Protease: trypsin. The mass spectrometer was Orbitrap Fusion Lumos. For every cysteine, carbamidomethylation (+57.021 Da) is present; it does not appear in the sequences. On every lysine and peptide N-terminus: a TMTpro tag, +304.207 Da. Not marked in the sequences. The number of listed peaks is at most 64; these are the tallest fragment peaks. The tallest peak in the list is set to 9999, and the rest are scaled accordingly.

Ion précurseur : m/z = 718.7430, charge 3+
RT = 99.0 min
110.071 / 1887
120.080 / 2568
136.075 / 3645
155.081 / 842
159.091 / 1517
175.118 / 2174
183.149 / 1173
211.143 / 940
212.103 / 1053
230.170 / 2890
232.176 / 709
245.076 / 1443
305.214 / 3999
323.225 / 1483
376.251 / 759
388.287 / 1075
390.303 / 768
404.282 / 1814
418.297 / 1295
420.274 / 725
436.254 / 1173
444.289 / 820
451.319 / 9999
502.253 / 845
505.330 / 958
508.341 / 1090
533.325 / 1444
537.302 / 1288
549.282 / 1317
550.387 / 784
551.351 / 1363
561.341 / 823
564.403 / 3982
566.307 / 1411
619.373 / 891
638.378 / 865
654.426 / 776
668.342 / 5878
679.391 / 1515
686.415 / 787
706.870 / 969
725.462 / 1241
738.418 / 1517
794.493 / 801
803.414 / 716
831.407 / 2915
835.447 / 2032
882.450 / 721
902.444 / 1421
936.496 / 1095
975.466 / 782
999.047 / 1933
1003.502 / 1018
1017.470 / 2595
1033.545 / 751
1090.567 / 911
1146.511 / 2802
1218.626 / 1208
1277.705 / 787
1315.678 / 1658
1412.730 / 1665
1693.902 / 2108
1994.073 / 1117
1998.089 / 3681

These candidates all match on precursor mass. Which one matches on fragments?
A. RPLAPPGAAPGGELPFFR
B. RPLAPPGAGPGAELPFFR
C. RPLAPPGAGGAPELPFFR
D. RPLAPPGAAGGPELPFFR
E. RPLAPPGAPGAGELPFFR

It's B: RPLAPPGAGPGAELPFFR.

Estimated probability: 0.99
Identified fragments:
- 120.080: imm(F)
- 175.118: y1
- 212.103: internal GPG
- 305.214: tag ion
- 420.274: b5++
- 549.282: y4-NH3
- 561.341: b9++
- 566.307: y4
- 638.378: b11++
- 654.426: b3-NH3
- 679.391: y5
- 706.870: y14++
- 725.462: b4-NH3
- 738.418: b13++
- 936.496: y8
- 1033.545: y9
- 1090.567: y10
- 1218.626: y12
- 1315.678: y13
- 1412.730: y14
- 1693.902: y17
Probable co-eluting peptide: MTMYADEVESQLK (3+, m/z 718.37): y1 451.319, b2 537.302, y2 564.403, b3 668.342, b4 831.407, b5 902.444, b6 1017.470, b7 1146.511